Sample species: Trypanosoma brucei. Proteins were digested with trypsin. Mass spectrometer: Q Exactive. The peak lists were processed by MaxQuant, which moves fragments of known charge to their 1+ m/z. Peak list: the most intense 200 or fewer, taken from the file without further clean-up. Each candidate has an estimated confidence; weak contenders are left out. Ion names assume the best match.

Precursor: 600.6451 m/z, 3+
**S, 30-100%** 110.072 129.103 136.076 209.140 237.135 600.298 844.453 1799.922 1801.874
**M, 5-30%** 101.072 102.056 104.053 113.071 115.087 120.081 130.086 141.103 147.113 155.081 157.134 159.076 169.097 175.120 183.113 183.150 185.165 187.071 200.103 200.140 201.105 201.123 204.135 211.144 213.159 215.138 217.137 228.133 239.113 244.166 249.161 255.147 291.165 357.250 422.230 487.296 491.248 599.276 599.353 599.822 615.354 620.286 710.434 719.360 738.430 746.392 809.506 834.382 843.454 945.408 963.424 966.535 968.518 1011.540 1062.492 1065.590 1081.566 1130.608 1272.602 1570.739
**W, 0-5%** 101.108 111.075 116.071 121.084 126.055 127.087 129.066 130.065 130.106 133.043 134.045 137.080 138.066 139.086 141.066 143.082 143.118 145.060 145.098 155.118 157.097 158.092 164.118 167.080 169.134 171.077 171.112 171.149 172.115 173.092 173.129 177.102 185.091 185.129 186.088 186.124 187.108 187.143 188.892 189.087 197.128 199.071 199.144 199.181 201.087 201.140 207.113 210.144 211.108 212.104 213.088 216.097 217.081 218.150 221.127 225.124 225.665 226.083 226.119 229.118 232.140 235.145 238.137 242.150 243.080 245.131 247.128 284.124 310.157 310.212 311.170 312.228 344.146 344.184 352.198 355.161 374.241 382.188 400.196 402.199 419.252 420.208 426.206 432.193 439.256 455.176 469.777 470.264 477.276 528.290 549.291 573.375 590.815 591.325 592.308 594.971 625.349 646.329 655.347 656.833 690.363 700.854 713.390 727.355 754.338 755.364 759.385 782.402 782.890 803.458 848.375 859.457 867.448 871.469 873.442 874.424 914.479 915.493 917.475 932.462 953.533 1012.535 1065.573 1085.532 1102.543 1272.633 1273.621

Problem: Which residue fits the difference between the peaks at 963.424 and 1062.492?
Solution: Difference 99.068, in line with valine (V) (residue mass 99.068).

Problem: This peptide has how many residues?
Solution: It has 16 residues.

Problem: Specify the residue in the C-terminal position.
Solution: Lysine (K).

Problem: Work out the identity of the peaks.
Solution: 129.10: y1-H2O, 110.07: imm(H), 209.14: a2, 136.08: imm(Y), 237.14: b2, 1799.92: precursor, 963.42: y9, 147.11: y1, 291.17: y3, 834.38: y8, 620.29: y6, 1062.49: y10, 710.43: a6, 719.36: y7, 491.25: y5, 130.09: y1-NH3, 204.14: y2, 102.06: imm(E), 1081.57: b9, 746.39: b13-H2O++, 966.54: b8, 738.43: b6, 945.41: y9-H2O, 186.12: y2-H2O, 528.29: b4, 590.82: b10++, 419.25: b7++, 382.19: b3-H2O, 655.35: b11++, 400.20: b3, 1272.63: y12, 625.35: b5, 782.40: y14++, 594.97: precursor-NH3+++, 187.11: y2-NH3, 700.85: y13++, 137.08: imm(Y) 13C, 101.11: imm(K), 420.21: y4, 646.33: b11-H2O++, 344.15: int(VED), 439.26: int(PLVE), 238.14: b2 13C, 210.14: a2 13C, 310.21: int(PLV), 130.11: y1-H2O 13C, 402.20: y4-H2O, 111.08: imm(H) 13C

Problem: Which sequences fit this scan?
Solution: HVYKPLVEDVEAESGK [near certain, 99%]